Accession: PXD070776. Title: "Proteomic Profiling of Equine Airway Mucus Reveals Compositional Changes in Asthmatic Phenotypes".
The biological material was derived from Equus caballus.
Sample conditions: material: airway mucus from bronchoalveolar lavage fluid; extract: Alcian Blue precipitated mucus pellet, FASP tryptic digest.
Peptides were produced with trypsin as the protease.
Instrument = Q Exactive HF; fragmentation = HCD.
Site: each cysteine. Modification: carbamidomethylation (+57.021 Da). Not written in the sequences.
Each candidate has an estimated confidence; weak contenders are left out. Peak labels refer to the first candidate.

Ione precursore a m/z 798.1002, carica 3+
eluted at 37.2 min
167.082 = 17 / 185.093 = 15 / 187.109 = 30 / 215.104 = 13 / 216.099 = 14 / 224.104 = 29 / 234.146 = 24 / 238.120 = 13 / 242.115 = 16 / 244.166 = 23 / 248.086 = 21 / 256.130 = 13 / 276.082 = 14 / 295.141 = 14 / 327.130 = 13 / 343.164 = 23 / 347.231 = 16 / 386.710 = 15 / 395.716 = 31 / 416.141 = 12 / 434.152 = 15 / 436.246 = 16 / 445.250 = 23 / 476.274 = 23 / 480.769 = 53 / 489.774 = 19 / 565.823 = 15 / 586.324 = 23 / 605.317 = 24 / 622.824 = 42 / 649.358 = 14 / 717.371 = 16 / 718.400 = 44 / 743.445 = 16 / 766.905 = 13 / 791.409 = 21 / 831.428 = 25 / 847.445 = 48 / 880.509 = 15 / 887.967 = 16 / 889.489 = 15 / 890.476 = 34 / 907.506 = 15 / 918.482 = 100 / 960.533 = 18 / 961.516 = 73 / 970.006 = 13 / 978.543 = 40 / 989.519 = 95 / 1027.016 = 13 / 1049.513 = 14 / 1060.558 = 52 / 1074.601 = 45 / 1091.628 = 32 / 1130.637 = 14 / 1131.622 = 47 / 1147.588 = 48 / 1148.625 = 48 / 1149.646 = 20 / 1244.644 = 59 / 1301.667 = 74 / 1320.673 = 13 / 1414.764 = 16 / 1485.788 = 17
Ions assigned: y8 = 918.482 | y9 = 989.519 | y13 = 1301.667 | b10-NH3 = 961.516 | y12 = 1244.644 | b10-H2O++ = 480.769 | y10 = 1060.558 | y11 = 1147.588 | y7 = 847.445 | b12-NH3 = 1131.622 | b11-NH3 = 1074.601 | y6 = 718.400 | y12++ = 622.824 | b10 = 978.543 | b9-NH3 = 890.476 | b11 = 1091.628 | b8-H2O++ = 395.716 | int. GPS-H2O = 224.104 | y2 = 234.146 | y5 = 605.317 | b9-H2O++ = 445.250 | int. AAAE = 343.164 | y4 = 476.274 | b8-NH3 = 791.409 | b10++ = 489.774 | b10-H2O = 960.533 | y15 = 1485.788 | int. PS-H2O = 167.082 | int. GPS = 242.115 | y3 = 347.231 | b12-H2O++ = 565.823 | b9 = 907.506 | int. PS = 185.093 | b9-H2O = 889.489 | b12-H2O = 1130.637 | b2 = 216.099 | int. PSA-H2O = 238.120 | int. PSA = 256.130 | b4-NH3 = 327.130
Match: QSGAIIHTVALGPSAAAELEELSK
Estimated probability: 99%
Calculated mass: 2391.2646 Da
Precursor mass error: +5.9 ppm
Intensity explained: 75%
Bonds covered: 15 of 23
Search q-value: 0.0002
Precursor neutral mass: 2391.279 Da
Order not shown by the fragments: Q1-S2, G3-V9, S23-K24